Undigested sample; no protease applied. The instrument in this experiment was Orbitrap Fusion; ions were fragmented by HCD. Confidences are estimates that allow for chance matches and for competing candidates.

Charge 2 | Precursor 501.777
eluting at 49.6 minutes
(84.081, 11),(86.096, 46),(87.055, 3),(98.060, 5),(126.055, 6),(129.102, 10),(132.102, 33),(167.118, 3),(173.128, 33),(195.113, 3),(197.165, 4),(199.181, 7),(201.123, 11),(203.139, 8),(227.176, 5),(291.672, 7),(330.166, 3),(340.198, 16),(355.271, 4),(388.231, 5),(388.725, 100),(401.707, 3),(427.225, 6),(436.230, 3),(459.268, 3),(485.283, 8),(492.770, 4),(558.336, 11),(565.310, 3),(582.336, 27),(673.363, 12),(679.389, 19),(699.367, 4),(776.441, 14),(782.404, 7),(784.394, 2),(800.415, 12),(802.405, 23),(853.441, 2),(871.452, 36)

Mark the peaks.
y(1) +L (132.10), y(2) +A (203.14), b(3) +KIL (355.27), b(6) +NDD (699.37), b(7) +T (800.42), b(8) +A (871.45), b(8)^2+ (436.23), b(7)-H2O (782.40), b(8)-H2O (853.44), b(8)-H2O^2+ (427.23), p-H2O^2+ (492.77), imm(K-NH3) (84.08), imm(L/I) (86.10), imm(N) (87.06)

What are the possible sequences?
KILNDDTAL
Conf.: very strong
Competing matches: none

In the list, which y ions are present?
y1 and y2.

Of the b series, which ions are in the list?
b3, b6, b7 and b8.

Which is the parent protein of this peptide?
UV excision repair protein RAD23 homolog B (RAD23B, P54727), residues 51 to 59.

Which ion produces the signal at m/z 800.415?
Identity of m/z 800.415: b(7) - the first 7 residues (KILNDDT), charge 1+.